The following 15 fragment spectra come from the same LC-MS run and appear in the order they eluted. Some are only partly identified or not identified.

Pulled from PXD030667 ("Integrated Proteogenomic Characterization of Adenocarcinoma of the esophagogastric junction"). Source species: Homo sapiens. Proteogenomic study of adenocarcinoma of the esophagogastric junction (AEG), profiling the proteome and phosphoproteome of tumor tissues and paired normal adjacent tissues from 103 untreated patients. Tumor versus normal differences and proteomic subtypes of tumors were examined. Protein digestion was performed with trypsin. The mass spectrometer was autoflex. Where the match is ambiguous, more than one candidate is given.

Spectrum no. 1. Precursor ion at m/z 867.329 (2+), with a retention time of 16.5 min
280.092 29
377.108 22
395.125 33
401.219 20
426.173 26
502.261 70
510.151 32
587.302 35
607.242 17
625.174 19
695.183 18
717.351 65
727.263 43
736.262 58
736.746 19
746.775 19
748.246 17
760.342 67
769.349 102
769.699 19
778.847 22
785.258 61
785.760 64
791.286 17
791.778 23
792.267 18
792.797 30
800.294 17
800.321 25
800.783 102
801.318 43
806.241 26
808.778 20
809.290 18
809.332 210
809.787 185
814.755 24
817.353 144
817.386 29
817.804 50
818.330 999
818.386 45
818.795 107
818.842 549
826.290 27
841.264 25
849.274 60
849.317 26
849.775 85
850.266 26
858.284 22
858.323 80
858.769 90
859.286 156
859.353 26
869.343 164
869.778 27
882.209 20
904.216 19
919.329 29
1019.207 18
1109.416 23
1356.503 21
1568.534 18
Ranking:
* HSNSS[+79.9663]S[+79.9663]GSLTNTPER (0.30)
* HSNSS[+79.9663]SGS[+79.9663]LTNTPER (0.25)
* HSNSSS[+79.9663]GS[+79.9663]LTNTPER (0.20)
Positional isomers that this scan does not fully resolve.
Peak identities under the best match:
y3: 401.219
b4: 426.173
y4: 502.261
y6: 717.351
y13-NH3++: 746.775
b8-H3PO4: 806.241
parent-H3PO4++: 818.330
parent-H2O++: 858.323
b8: 904.216
b9-H3PO4: 919.329

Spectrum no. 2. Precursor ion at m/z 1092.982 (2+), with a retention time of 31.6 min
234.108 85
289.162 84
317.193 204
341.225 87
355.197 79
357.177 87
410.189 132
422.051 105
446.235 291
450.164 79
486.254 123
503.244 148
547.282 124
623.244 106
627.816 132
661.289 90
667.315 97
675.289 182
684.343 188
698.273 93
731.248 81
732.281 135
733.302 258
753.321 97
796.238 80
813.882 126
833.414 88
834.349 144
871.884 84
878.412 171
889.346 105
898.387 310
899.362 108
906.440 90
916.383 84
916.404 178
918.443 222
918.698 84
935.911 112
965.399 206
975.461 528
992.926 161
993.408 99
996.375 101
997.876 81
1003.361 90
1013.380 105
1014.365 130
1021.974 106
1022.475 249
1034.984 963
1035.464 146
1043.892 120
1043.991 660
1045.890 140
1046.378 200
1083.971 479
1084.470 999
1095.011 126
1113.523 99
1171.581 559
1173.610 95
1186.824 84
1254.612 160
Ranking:
* SLGGESSGGTT[+79.9663]PVGSFHTEAAR (0.95)
Order not fixed by the main ion series: S1-L2, E5-G8, G9-T11, P12-V13, S15-F16, A20-R22
Peak identities:
y3: 317.193
int. LGGE: 357.177
y4: 446.235
y5: 547.282
y12-H3PO4++: 627.816
y6-NH3: 667.315
b8: 675.289
y6: 684.343
b11-H3PO4: 916.404
y8: 918.443
y18++: 935.911
y9: 975.461
y20++: 992.926
b11-H2O: 996.375
b11: 1014.365
parent-H3PO4++: 1043.991
parent-H2O++: 1083.971
parent-NH3++: 1084.470
y11: 1171.581
y12-H3PO4: 1254.612

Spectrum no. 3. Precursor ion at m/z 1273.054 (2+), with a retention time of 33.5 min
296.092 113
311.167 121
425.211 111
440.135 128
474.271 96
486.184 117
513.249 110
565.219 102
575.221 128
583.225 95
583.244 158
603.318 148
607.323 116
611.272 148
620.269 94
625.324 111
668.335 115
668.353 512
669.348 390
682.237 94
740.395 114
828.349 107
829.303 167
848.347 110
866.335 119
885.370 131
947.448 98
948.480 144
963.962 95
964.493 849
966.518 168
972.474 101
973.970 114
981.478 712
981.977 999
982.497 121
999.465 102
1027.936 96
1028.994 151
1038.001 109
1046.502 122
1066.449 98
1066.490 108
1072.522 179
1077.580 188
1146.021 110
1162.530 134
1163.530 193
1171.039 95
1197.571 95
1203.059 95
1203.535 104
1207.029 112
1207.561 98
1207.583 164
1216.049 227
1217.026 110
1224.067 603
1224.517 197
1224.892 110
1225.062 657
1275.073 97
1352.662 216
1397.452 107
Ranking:
* AS[+79.9663]TDEPPADTQGMSIPAQPHASTR (0.45)
* AST[+79.9663]DEPPADTQGMSIPAQPHASTR (0.35)
Positional isomers that this scan does not fully resolve.
Peak identities under the best match:
b5-H3PO4: 486.184
b6-H3PO4: 583.244
y13-NH3++: 668.335
y6: 668.353
y9: 964.493
y19-H2O++: 972.474
y19++: 981.478
y19++ isotope: 981.977
y10: 1077.580
parent-H3PO4++: 1224.067
y13: 1352.662

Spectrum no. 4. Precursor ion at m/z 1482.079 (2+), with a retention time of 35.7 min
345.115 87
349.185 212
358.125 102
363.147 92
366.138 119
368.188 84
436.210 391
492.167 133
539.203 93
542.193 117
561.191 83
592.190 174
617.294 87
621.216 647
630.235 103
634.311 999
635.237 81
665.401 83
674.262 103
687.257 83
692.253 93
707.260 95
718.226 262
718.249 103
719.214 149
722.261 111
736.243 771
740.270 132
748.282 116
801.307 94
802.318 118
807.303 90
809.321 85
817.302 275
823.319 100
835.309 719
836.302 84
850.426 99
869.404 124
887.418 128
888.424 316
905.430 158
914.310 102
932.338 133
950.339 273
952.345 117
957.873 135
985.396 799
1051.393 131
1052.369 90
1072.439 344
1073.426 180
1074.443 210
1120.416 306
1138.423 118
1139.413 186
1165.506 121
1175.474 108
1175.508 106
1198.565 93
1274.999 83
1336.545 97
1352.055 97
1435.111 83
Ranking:
* SGSMEEDVDTSPGGDYYTSPSS[+79.9663]PTSSSR (0.95)
Order not fixed by the main ion series: S1-E5, P12-Y16, Y17-T18, P20-S21, P23-T24, S26-R28
Peak identities:
y3: 349.185
y4: 436.210
b5: 492.167
y6-NH3: 617.294
b6: 621.216
y6: 634.311
b7-H2O: 718.226
b7: 736.243
y7: 801.307
b8-H2O: 817.302
b8: 835.309
y9-H3PO4: 887.418
b9-H2O: 932.338
b9: 950.339
y9: 985.396
b10: 1051.393
y10: 1072.439
b11-H2O: 1120.416
b11: 1138.423
y12: 1336.545

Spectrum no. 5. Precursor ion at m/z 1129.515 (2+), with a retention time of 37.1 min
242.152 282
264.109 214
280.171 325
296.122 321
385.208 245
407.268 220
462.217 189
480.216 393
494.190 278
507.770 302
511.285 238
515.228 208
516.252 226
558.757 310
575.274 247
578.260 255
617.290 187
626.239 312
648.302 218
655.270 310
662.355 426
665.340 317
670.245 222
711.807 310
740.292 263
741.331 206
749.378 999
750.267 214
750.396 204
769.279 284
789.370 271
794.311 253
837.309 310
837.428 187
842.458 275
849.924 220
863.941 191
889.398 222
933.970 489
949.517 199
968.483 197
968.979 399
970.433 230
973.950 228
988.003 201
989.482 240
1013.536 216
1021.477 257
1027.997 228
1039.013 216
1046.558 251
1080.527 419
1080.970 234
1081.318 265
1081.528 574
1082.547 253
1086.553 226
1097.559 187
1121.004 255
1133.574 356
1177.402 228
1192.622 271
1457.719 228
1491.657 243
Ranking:
* S[+79.9663]HSPAHASNVGSPLSSPLSSMK (0.50)
* SHS[+79.9663]PAHASNVGSPLSSPLSSMK (0.35)
Positional isomers that this scan does not fully resolve.
Peak identities under the best match:
int. SPLS: 385.208
b5-H3PO4: 462.217
b13++: 655.270
y6: 662.355
b14++: 711.807
y7: 749.378
b7-H2O: 750.267
b8-H2O: 837.309
y17++: 849.924
y19++: 933.970
y9: 949.517
y20-H2O++: 968.483
y20-NH3++: 968.979
b10-H3PO4: 970.433
y10: 1046.558
parent-H3PO4++: 1080.527
parent-NH3++: 1121.004
y11: 1133.574
b15-H2O: 1491.657

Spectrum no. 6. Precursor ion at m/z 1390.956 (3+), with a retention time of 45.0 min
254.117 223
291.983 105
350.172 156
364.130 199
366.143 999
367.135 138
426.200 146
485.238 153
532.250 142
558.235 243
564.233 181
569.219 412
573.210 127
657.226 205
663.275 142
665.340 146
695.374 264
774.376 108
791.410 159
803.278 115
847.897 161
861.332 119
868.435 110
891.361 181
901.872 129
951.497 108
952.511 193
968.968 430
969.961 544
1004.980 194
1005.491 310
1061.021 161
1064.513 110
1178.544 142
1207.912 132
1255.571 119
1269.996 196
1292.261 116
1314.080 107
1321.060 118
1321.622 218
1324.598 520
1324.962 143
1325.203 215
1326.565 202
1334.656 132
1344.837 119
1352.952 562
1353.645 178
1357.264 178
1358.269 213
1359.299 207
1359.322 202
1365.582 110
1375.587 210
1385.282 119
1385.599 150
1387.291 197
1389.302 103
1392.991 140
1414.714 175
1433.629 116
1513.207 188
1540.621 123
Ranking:
* AQPSS[+79.9663]PLEGQAEGVETTGSQEAPGGGHSPSPPDQQPIYFR (0.45)
* AQPS[+79.9663]SPLEGQAEGVETTGSQEAPGGGHSPSPPDQQPIYFR (0.15)
Positional isomers that this scan does not fully resolve.
Peak identities under the best match:
y3: 485.238
y11-H2O++: 665.340
y5: 695.374
y7: 951.497
y18++: 968.968
y24++: 1255.571
parent-H3PO4+++: 1358.269
parent-NH3+++: 1385.282
y29++: 1513.207

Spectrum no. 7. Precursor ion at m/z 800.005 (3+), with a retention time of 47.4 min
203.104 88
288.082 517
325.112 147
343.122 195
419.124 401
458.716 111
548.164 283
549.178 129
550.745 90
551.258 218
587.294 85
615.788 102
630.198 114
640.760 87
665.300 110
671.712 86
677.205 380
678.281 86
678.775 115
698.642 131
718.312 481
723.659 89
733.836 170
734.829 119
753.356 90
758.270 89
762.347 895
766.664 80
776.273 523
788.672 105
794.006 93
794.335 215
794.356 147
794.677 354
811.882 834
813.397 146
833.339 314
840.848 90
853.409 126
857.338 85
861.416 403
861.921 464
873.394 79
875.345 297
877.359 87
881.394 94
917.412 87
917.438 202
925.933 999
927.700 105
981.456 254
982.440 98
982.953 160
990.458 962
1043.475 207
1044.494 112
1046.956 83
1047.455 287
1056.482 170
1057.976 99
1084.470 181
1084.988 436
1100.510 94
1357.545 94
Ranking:
* DDGMEEVVGHTQGPLDGSLY[+79.9663]AK (0.99)
Order not fixed by the main ion series: T11-Q12, P14-L15, G17-K22
Peak identities:
b3: 288.082
b4: 419.124
b5: 548.164
y10++: 550.745
b12-H2O++: 640.760
y12++: 665.300
b6: 677.205
b13++: 678.281
y6: 718.312
y13++: 733.836
b7-H2O: 758.270
y14++: 762.347
b7: 776.273
parent-H2O+++: 794.006
parent-NH3+++: 794.335
y15++: 811.882
y7: 833.339
b16++: 840.848
b8-H2O: 857.338
y16++: 861.416
y16++ isotope: 861.921
b8: 875.345
y17-NH3++: 917.412
y17++: 925.933
y18-H2O++: 981.456
y18++: 990.458
y9: 1043.475
y19-H2O++: 1046.956
y19-NH3++: 1047.455
y20++: 1084.470
y10: 1100.510

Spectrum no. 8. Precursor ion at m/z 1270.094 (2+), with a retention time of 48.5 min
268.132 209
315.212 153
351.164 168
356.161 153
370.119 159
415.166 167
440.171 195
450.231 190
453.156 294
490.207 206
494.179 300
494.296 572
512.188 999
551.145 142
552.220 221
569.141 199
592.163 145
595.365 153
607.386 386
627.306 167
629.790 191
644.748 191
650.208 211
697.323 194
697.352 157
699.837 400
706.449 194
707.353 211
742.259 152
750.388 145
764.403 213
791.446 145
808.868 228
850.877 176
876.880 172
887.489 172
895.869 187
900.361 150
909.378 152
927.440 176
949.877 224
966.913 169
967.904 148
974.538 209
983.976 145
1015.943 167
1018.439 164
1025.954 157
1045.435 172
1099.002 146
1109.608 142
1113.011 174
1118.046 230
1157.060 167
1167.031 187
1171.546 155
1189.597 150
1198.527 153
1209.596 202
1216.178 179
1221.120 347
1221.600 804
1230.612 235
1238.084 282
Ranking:
* S[+79.9663]M[+15.9949]AHSPGPVSQASPGTSSAVLFLSK (0.55)
Peak identities:
y4: 494.296
b5-H3PO4: 512.188
b5-H2O: 592.163
y5: 607.386
y6: 706.449
b20++: 966.913
y11: 1109.608
parent-H3PO4++: 1221.120

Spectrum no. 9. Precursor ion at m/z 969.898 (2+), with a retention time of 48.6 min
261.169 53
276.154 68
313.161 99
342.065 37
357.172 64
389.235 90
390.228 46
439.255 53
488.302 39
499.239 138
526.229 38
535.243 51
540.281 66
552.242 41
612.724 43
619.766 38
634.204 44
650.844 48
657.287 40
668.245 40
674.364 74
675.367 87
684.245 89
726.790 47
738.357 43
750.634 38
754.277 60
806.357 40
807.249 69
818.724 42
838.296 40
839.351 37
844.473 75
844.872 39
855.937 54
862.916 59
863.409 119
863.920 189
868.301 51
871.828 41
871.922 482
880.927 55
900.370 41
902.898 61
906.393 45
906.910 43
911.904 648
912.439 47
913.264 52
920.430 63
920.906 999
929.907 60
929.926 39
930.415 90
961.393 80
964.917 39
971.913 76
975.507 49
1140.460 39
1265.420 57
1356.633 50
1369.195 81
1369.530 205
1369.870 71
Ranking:
* RSS[+79.9663]WSS[+79.9663]DEGIGEVLEK (0.55)
* RS[+79.9663]SWSS[+79.9663]DEGIGEVLEK (0.35)
Positional isomers that this scan does not fully resolve.
Peak identities under the best match:
y2: 276.154
b3-H3PO4: 313.161
int. EGIG: 357.172
y3: 389.235
y4: 488.302
b4-H3PO4: 499.239
b11-H3PO4++: 612.724
y11-NH3++: 619.766
y6: 674.364
b5: 684.245
b13-H3PO4++: 726.790
y8: 844.473
b7-H3PO4: 868.301
parent-H3PO4++: 920.906
parent-NH3++: 961.393
b10: 1265.420

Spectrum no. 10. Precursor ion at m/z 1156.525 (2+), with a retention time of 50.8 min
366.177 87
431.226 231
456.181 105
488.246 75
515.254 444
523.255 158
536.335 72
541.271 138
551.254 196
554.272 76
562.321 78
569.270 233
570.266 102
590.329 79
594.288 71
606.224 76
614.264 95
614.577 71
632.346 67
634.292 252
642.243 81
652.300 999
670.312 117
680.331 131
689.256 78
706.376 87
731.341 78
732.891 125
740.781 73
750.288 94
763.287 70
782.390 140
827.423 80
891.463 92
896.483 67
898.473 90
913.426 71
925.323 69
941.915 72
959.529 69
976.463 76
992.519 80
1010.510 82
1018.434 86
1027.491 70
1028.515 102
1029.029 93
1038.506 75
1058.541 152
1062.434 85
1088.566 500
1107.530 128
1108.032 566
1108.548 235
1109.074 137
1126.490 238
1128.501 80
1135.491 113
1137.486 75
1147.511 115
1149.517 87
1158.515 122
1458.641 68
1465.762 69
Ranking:
* HSSGSLT[+79.9663]PPVT[+79.9663]PPITPSSSFR (0.90)
Order not fixed by the main ion series: H1-S5, L6-T11, P12-T15, P16-R21
Peak identities:
b5: 456.181
b6-H2O: 551.254
b7-H3PO4: 652.300
y6: 680.331
y14-H3PO4++: 732.891
y10: 1088.566
parent-H3PO4++: 1107.530
b11-H3PO4: 1126.490
parent-H2O++: 1147.511

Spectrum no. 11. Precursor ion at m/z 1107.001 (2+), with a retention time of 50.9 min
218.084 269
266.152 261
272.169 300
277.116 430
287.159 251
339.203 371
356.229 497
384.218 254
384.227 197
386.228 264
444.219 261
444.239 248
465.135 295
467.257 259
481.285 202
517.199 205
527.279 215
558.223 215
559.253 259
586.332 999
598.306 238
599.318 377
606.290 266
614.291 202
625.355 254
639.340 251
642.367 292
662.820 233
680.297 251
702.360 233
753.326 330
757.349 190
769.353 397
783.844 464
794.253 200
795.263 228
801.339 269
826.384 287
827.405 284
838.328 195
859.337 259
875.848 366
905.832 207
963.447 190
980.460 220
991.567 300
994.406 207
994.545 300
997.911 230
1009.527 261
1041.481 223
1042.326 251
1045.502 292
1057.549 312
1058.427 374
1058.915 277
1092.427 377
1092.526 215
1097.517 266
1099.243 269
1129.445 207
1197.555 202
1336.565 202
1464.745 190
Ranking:
* GLNVIGASDQS[+79.9663]PLQS[+79.9663]PSNLR (0.50)
* GLNVIGAS[+79.9663]DQSPLQS[+79.9663]PSNLR (0.05)
Positional isomers that this scan does not fully resolve.
Peak identities under the best match:
a4: 356.229
b4: 384.227
y5: 586.332
b7: 625.355
y6: 753.326

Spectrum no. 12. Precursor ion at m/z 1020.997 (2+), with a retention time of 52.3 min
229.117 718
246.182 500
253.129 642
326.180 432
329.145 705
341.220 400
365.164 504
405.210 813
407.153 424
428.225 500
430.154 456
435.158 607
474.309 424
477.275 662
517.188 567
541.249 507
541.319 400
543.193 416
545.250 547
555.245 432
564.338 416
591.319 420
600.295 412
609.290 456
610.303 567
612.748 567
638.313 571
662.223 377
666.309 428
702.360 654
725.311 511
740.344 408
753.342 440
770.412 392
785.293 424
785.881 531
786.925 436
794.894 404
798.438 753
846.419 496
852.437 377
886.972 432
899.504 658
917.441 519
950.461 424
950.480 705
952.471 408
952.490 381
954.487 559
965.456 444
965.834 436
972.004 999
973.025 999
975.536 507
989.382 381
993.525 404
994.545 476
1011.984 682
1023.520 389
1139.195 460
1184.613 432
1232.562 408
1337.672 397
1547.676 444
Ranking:
* LGGKPSSPSLS[+79.9663]PLMGFGSNK (0.50)
* LGGKPSS[+79.9663]PSLSPLMGFGSNK (0.15)
* LGGKPS[+79.9663]SPSLSPLMGFGSNK (0.15)
* LGGKPSSPS[+79.9663]LSPLMGFGSNK (0.10)
Positional isomers that this scan does not fully resolve.
Peak identities under the best match:
y4: 405.210
y6: 609.290
y12-H3PO4++: 610.303
y14-H3PO4++: 702.360
y7: 740.344
y9: 950.480
parent-H3PO4++: 972.004
b11-H3PO4: 993.525
parent-H2O++: 1011.984

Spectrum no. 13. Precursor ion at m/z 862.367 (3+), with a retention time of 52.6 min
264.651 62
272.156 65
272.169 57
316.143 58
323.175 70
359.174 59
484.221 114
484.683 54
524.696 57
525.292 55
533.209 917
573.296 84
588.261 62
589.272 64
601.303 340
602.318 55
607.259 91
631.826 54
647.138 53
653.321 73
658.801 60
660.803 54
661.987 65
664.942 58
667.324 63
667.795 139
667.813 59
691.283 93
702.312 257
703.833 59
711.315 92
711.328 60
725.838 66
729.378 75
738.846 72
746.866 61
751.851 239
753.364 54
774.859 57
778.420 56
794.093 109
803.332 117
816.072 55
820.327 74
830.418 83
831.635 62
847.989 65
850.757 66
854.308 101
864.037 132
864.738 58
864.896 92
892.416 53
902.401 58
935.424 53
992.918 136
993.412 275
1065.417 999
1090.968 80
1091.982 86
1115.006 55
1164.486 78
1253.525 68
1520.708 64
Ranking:
* SMVSPVPS[+79.9663]PTGTISVPNSC[+57.0215]PAS[+79.9663]PR (0.50)
* SMVSPVPSPTGT[+79.9663]ISVPNSC[+57.0215]PAS[+79.9663]PR (0.15)
* SMVSPVPSPTGTIS[+79.9663]VPNSC[+57.0215]PAS[+79.9663]PR (0.10)
* SMVSPVPSPT[+79.9663]GTISVPNSC[+57.0215]PAS[+79.9663]PR (0.05)
Positional isomers that this scan does not fully resolve.
Peak identities under the best match:
y2: 272.169
b5-H2O: 484.221
y8++: 484.683
y9-NH3++: 524.696
y9++: 533.209
b6: 601.303
y5: 607.259
y7: 854.308
y18++: 992.918
y18++ isotope: 993.412
y9: 1065.417
y20++: 1090.968
y10: 1164.486
b15: 1520.708

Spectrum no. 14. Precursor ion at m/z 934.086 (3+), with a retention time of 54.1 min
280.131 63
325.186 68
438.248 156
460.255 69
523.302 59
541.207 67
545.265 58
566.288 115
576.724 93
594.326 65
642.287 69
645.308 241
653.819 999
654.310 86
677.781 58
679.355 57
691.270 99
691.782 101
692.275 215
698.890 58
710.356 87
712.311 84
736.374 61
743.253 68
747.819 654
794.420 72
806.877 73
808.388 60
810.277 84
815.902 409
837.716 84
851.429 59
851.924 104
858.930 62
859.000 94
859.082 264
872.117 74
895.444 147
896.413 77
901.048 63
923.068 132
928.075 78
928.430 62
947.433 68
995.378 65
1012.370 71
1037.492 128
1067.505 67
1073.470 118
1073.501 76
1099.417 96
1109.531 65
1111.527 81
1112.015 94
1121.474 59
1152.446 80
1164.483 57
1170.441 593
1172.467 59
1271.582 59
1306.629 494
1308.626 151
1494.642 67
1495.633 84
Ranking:
* Y[+79.9663]PSPPM[+15.9949]GSVSAPNLPTAEDNLEYVR (0.80)
* YPS[+79.9663]PPM[+15.9949]GSVSAPNLPTAEDNLEYVR (0.10)
Positional isomers that this scan does not fully resolve.
Peak identities under the best match:
int. PNL: 325.186
y4: 566.288
int. PNLPTA: 594.326
y11-NH3++: 645.308
y11++: 653.819
y12++: 710.356
y14++: 815.902
y15++: 851.429
y15++ isotope: 851.924
parent-H2O+++: 928.075
parent-NH3+++: 928.430
b9: 1012.370
y8: 1037.492
b10: 1099.417
b11-H2O: 1152.446
b11: 1170.441
y11: 1306.629
b14: 1494.642
b14 isotope: 1495.633

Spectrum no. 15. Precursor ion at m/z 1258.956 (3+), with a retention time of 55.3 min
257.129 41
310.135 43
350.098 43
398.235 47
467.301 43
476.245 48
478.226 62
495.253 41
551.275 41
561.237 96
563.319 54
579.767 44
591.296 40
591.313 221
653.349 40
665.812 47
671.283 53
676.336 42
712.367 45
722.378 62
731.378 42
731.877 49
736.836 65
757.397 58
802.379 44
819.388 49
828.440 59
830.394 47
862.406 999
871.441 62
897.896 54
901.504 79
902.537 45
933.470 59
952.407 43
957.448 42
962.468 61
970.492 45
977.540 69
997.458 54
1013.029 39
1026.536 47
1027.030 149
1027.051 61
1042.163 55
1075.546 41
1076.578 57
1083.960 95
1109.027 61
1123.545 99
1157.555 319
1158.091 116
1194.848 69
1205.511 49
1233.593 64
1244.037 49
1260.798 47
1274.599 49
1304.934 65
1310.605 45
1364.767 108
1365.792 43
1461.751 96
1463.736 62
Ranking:
* KPPGT[+79.9663]PPPSALPLGAPPPDALPPGPTPEDSPSLETGSR (0.45)
* KPPGTPPPS[+79.9663]ALPLGAPPPDALPPGPTPEDSPSLETGSR (0.05)
* PKPGT[+79.9663]PPPSALPLGAPPPDALPPGPTPEDSPSLETGSR (0.05)
Peak identities under the best match:
int. PPPDA: 478.226
b5: 561.237
int. PPPSAL: 563.319
int. PPPDAL: 591.313
b15-H2O++: 722.378
b15++: 731.378
b15++ isotope: 731.877
y14++: 736.836
b17++: 828.440
y17++: 862.406
y9: 933.470
b21-H3PO4++: 977.540
b21++: 1026.536
y22++: 1109.027
b11: 1123.545
y23++: 1157.555
y12: 1274.599
b15: 1461.751